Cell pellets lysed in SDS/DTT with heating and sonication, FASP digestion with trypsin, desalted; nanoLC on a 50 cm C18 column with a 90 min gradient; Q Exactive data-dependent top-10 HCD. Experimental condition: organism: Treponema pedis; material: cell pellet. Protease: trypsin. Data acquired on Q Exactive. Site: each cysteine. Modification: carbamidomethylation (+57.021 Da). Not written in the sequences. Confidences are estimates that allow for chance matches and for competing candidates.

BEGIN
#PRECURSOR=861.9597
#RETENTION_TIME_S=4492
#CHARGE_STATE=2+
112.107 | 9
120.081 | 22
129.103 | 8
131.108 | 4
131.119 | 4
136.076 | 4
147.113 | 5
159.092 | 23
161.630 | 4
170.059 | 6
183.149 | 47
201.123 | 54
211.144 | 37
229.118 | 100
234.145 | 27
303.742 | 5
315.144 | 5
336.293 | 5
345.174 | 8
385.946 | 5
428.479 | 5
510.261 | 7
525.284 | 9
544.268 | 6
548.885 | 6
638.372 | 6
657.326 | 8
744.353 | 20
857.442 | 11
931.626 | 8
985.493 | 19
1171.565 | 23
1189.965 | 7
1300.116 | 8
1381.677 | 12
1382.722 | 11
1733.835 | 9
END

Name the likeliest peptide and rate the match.
VEIPLWQLSFFESK - almost certain

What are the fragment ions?
- 120.081: immonium F
- 129.103: y1-H2O
- 147.113: y1
- 159.092: immonium W
- 183.149: internal-IP-CO
- 201.123: a2
- 211.144: internal-IP
- 229.118: b2
- 234.145: y2
- 315.144: internal-WQ
- 345.174: y3-H2O
- 510.261: y4
- 525.284: internal-PLWQ
- 657.326: y5
- 744.353: y6
- 857.442: y7
- 985.493: y8

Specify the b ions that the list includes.
b2.